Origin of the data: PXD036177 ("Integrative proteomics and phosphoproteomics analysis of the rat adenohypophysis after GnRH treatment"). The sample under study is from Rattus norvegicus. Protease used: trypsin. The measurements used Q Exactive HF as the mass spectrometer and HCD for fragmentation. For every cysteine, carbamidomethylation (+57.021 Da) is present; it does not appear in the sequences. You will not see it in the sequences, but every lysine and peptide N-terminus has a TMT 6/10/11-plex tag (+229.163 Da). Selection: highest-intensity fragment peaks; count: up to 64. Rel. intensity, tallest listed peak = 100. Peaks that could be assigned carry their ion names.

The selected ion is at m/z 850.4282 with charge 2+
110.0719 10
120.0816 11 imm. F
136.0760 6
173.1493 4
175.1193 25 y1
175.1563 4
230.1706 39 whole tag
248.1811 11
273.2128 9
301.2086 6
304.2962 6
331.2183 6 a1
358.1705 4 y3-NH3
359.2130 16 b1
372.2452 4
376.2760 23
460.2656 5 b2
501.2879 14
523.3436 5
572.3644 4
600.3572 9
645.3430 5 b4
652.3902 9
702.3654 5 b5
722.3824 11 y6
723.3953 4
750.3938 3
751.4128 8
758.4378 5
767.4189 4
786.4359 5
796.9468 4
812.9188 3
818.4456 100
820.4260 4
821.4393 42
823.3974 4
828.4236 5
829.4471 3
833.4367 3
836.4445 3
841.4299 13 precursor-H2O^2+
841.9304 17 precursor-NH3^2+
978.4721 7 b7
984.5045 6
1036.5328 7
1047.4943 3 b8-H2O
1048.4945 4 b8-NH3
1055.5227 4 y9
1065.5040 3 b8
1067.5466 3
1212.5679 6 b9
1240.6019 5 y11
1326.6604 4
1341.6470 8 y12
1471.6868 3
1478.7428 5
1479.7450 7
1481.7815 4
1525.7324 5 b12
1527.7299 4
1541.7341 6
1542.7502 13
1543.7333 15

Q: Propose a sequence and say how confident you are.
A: ETGQGFESFLAER
Match probability: 0.99

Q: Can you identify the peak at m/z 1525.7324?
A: m/z 1525.7324 is b12: the first 12 residues (ETGQGFESFLAE), charge 1+.

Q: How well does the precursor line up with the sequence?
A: The mass error is +0.1 ppm, as the calculated m/z is 850.4281.

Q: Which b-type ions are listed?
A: b1, b2, b4, b5, b7, b8, b9 and b12.

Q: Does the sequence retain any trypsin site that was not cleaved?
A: No, none.